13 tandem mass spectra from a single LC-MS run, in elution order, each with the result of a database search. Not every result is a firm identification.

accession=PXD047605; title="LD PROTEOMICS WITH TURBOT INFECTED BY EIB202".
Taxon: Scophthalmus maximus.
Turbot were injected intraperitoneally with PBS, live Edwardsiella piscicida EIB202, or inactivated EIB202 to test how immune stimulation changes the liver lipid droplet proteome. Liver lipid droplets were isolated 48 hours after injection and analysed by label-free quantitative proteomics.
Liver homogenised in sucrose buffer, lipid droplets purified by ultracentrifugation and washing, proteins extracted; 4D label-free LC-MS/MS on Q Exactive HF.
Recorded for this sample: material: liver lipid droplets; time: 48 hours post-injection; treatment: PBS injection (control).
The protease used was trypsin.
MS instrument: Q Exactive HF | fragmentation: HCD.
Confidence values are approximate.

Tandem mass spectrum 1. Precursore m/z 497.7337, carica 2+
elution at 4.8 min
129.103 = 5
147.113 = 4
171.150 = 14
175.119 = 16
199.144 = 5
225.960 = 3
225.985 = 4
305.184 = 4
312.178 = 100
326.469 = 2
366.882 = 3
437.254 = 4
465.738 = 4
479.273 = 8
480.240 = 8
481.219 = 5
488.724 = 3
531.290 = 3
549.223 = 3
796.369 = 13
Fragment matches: nothing assigned
Candidate sequences: no reliable match

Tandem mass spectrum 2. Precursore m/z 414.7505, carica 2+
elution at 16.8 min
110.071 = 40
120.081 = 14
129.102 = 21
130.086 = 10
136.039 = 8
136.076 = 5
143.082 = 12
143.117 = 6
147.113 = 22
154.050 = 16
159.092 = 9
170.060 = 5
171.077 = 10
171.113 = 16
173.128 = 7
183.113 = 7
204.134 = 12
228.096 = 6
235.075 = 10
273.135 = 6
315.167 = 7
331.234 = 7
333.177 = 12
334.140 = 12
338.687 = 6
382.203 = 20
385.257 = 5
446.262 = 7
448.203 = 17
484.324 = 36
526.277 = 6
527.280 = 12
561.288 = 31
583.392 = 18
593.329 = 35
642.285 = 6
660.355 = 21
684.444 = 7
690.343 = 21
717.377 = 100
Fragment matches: nothing assigned
Candidate sequences: unassigned

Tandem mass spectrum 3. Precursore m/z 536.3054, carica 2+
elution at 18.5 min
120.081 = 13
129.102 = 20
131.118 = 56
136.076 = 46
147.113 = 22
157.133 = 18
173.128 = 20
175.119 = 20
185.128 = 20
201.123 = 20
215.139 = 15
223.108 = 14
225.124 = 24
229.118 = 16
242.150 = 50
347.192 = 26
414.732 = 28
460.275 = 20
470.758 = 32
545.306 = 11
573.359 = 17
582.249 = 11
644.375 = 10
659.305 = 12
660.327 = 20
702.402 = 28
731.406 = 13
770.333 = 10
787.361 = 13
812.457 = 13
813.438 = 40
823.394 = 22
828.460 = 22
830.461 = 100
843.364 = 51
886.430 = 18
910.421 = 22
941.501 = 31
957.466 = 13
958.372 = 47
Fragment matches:
y1-H2O: 129.10
y1: 147.11
b2-NH3: 225.12
b2: 242.15
y3: 347.19
y4: 460.28
y8-H2O++: 470.76
y5: 573.36
y6: 702.40
y7-H2O: 812.46
y7-NH3: 813.44
y7: 830.46
y8-NH3: 941.50
Candidate sequences:
* LQQELLAEK	0.99
Mass error: -0.9 ppm
Residues whose order the peaks leave open: L1-Q2, A7-E8
Another precursor seems to contribute: YSYDALGER/2 at m/z 537.25, with y1 175.12, y5 545.31, y6 660.33, b7 770.33, y7 823.39, y8 910.42

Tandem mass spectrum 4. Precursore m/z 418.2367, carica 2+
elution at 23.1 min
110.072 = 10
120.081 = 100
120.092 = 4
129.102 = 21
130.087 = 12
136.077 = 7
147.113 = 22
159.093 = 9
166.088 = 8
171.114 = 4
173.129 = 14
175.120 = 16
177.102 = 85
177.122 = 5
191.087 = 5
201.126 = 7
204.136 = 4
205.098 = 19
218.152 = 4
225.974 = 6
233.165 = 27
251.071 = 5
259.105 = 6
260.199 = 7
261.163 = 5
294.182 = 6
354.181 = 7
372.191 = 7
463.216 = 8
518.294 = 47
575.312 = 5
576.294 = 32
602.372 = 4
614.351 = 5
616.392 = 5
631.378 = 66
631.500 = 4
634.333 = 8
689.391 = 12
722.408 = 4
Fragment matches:
Imm-F: 120.08
y1-H2O: 129.10
y1-NH3: 130.09
y1: 147.11
internal LG: 171.11
internal SI-CO: 173.13
a2: 177.10
internal SI: 201.13
b2: 205.10
internal GNS: 259.11
y2: 260.20
internal LGNS: 372.19
y5: 518.29
y6-NH3: 614.35
y6: 631.38
Candidate sequences:
* GFLGNSIK	0.70

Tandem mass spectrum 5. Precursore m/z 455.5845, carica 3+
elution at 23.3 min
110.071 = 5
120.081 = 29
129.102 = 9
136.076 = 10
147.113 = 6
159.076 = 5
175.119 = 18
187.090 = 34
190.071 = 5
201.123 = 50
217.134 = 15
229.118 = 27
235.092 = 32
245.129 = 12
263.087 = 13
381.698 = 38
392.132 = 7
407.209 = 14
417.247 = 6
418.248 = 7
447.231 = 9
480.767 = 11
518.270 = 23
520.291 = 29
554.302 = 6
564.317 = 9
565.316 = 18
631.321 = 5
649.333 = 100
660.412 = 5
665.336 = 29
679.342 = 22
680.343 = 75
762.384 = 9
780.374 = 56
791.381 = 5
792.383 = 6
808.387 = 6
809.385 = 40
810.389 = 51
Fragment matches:
Imm-F: 120.08
Imm-Y: 136.08
b2: 159.08
y1: 175.12
y8++: 480.77
y9++: 554.30
Candidate sequences:
* TGVFPSNYVKPR	0.50
Another precursor seems to contribute: MMEIMTR/2 at m/z 456.21, with b2 263.09, b3 392.13, y3 407.21, y4 520.29, y5 649.33, y6 780.37

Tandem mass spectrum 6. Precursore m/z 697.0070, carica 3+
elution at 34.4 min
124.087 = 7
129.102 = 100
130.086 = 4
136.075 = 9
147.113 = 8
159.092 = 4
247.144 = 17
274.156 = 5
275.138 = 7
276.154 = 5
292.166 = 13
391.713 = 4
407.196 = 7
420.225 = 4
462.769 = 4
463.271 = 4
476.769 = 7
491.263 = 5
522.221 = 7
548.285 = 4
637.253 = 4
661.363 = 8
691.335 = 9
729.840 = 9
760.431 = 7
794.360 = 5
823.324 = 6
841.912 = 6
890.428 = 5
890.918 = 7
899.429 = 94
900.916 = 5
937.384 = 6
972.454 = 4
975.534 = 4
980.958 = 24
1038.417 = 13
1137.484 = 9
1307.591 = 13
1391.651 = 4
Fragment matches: nothing assigned
Candidate sequences: not identified

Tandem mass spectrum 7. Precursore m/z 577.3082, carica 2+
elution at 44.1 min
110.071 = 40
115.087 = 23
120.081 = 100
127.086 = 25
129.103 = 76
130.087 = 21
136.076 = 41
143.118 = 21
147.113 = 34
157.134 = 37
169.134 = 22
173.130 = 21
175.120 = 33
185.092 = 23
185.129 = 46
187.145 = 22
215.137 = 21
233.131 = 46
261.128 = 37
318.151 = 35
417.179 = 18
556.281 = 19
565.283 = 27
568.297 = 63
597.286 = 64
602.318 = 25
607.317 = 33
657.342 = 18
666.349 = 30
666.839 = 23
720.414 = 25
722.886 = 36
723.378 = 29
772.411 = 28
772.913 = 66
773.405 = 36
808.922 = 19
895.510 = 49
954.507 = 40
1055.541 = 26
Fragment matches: nothing assigned
Candidate sequences: unassigned

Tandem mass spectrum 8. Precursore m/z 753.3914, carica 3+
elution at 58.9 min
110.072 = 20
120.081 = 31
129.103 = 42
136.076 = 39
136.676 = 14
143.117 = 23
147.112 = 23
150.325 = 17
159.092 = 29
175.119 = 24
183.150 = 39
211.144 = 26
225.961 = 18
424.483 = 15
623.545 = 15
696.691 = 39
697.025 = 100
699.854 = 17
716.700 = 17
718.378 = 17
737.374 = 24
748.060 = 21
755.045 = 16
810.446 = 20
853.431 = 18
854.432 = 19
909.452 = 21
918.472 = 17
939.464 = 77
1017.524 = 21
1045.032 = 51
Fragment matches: nothing assigned
Candidate sequences: unassigned

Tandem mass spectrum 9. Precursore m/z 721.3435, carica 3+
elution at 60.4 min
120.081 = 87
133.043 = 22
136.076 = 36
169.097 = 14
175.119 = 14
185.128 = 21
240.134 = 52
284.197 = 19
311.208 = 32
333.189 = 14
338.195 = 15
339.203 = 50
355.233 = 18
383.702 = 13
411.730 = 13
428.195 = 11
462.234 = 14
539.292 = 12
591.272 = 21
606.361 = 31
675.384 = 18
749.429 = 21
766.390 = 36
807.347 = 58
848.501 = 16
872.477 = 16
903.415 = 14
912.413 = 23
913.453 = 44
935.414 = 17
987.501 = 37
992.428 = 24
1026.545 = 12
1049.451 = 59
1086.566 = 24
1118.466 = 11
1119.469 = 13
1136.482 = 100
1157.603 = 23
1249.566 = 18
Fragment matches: nothing assigned
Candidate sequences: unidentified
Part of the spectrum fits: LAVAVDGVNALWGR/2 at m/z 720.90, with y1 175.12, b2 185.13, b3 284.20, b4 355.23, y8 872.48, y9 987.50, y10 1086.57, y11 1157.60

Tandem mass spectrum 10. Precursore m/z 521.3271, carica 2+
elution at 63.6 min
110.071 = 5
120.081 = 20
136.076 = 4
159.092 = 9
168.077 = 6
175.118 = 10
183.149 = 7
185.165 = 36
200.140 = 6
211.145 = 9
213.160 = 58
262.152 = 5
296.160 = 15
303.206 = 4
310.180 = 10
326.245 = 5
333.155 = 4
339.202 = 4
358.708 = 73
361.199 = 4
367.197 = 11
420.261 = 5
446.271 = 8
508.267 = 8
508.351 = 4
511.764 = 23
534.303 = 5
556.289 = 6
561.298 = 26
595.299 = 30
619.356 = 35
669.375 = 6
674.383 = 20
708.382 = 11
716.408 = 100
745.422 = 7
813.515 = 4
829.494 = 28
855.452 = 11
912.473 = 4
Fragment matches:
Imm-F: 120.08
y1: 175.12
internal LP-CO: 183.15
a2: 185.17
internal LP: 211.15
b2: 213.16
y5++: 310.18
b3: 326.25
y6++: 358.71
y5: 619.36
y6: 716.41
y7: 829.49
Candidate sequences:
* VLLPPLSFR	0.70

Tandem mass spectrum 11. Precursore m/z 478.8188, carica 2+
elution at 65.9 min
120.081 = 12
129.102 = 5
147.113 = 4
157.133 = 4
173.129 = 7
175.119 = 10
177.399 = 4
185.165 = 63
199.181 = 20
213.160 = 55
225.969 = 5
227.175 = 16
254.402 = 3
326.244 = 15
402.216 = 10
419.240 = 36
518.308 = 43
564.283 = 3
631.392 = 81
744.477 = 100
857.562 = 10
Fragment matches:
Imm-F: 120.08
y1: 175.12
a2: 185.17
internal LI-CO: 199.18
b2: 213.16
internal LI: 227.18
b3: 326.24
y3-NH3: 402.22
y3: 419.24
y4: 518.31
y5: 631.39
y6: 744.48
y7: 857.56
Candidate sequences:
* VLILVPFR	0.98
Mass error: +1.2 ppm
Residues whose order the peaks leave open: P6-F7

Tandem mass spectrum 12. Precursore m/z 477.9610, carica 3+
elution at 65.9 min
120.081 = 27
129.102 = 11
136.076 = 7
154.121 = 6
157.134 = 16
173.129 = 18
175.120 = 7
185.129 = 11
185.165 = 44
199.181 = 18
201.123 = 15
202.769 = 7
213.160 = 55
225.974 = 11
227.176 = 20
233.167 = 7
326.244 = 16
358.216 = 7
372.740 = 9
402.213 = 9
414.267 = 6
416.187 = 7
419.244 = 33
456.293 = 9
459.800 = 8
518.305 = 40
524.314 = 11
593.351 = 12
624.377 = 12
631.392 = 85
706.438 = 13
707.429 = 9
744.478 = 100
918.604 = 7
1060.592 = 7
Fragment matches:
a2: 157.13
y1: 175.12
b2: 185.13
y4: 456.29
y8++: 459.80
y9++: 524.31
y5: 593.35
y11++: 624.38
y6: 706.44
Candidate sequences:
* LASLELVLHLAPR	0.98
Mass error: +0.2 ppm
Residues whose order the peaks leave open: L1-A2, S3-L4, L6-V7, L10-P12

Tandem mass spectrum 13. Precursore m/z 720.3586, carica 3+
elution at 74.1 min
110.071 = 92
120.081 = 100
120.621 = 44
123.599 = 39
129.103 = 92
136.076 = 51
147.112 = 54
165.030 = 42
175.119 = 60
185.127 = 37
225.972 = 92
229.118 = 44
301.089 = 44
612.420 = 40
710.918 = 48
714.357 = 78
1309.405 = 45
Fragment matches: nothing assigned
Candidate sequences: not identified